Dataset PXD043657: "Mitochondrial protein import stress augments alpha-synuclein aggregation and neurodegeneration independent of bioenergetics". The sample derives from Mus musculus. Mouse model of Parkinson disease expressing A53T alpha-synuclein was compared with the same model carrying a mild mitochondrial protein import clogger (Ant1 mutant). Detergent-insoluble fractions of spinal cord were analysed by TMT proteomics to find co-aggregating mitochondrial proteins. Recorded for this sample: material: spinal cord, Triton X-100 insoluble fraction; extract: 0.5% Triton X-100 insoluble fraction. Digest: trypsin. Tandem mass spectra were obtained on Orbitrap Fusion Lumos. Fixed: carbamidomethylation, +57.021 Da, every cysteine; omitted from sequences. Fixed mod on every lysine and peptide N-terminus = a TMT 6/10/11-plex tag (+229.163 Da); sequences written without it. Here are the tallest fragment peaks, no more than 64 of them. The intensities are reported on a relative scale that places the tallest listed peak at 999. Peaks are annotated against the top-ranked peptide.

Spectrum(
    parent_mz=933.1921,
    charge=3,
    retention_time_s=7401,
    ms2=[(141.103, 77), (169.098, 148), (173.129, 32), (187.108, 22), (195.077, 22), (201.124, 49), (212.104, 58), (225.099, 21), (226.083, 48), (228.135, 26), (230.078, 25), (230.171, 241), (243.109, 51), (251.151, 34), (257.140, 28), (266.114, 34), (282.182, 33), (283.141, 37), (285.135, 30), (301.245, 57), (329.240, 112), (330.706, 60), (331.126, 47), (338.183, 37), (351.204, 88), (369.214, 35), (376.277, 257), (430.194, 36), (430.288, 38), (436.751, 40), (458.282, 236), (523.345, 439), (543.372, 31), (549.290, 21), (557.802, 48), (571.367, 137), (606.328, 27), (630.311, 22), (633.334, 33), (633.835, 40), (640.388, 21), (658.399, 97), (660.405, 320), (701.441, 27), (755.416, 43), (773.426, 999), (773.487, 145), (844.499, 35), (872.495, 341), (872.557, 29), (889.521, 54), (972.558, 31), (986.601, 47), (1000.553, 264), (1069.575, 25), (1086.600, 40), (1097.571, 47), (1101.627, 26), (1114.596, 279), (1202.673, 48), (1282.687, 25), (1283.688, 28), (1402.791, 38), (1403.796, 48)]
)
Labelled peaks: 376.277 (y1), 523.345 (y2), 660.405 (y3), 330.706 (y3 2+), 773.487 (y4), 872.557 (y5), 986.601 (y6), 1101.627 (y7), 1202.673 (y8), 1402.791 (y10), 329.240 (b1), 458.282 (b2), 571.367 (b3), 658.399 (b4), 773.426 (b5), 872.495 (b6), 1000.553 (b7), 1114.596 (b8), 1282.687 (b10), 640.388 (b4-H2O), 755.416 (b5-H2O), 1097.571 (b8-NH3), 301.245 (a1), 430.288 (a2), 543.372 (a3), 844.499 (a6), 972.558 (a7), 1086.600 (a8), 141.103 (int. PA-CO), 169.098 (int. PA), 173.129 (int. LS-CO), 201.124 (int. LS), 212.104 (int. NP), 228.135 (int. VQ), 230.078 (int. DN), 243.109 (int. QN), 251.151 (int. LH), 257.140 (int. HF-CO), 282.182 (int. PAI), 283.141 (int. NPA), 285.135 (int. HF), 331.126 (int. TDN), 369.214 (int. PAIS), 430.194 (int. SDVQ), 230.171 (whole tag), 1283.688 (b10 isotope), 1403.796 (y10 isotope)
Best candidate: VELSDVQNPAISITDNVLHFK, probability 0.99
Monoisotopic mass: 2796.5427 Da
Error: +4.2 ppm
Cleavages seen: 18 of 20
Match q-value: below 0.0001
Protein match: Very-long-chain (3R)-3-hydroxyacyl-CoA dehydratase 3 (Hacd3, Q8K2C9)
Protein positions: 23-43
Species: Mus musculus
Observed mass: 2796.554 Da